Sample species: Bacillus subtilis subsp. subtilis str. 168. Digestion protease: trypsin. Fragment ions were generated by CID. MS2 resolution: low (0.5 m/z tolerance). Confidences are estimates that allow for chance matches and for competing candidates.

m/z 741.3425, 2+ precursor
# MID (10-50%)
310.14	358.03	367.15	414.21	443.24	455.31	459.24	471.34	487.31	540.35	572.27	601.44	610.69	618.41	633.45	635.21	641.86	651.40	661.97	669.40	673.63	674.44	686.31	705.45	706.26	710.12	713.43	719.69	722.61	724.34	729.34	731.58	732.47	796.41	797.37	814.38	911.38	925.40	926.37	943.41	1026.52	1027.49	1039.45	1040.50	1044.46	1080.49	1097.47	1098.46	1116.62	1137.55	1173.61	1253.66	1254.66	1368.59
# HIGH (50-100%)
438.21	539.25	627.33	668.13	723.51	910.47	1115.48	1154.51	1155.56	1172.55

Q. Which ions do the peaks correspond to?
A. 310.14 is y2 +KY, 367.15 is y3 +G, 438.21 is y4 +A, 539.25 is y5 +T, 796.41 is y7 +QE, 910.47 is y8 +N, 1039.45 is y9 +E, 1154.51 is y10 +D, 1253.66 is y11 +V, 627.33 is y11^2, 1368.59 is y12 +D, 443.24 is b4, 572.27 is b5 +E, 686.31 is b6 +N, 814.38 is b7 +Q, 943.41 is b8 +E, 1044.46 is b9 +T, 1115.48 is b10 +A, 1172.55 is b11 +G, 925.40 is b8-H2O, 926.37 is b8-NH3, 1026.52 is b9-H2O, 1097.47 is b10-H2O, 1098.46 is b10-NH3, 732.47 is precursor-H2O^2, 540.35 is y5 iso1, 911.38 is y8 iso1, 1027.49 is b9-H2O iso1, 1040.50 is y9 iso1, 1116.62 is b10 iso1, 1155.56 is y10 iso1, 1173.61 is b11 iso1, 1254.66 is y11 iso1

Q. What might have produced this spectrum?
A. {"IDVDENQETAGKY": 0.99}

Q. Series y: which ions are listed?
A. y2, y3, y4, y5, y7, y8, y9, y10, y11 and y12.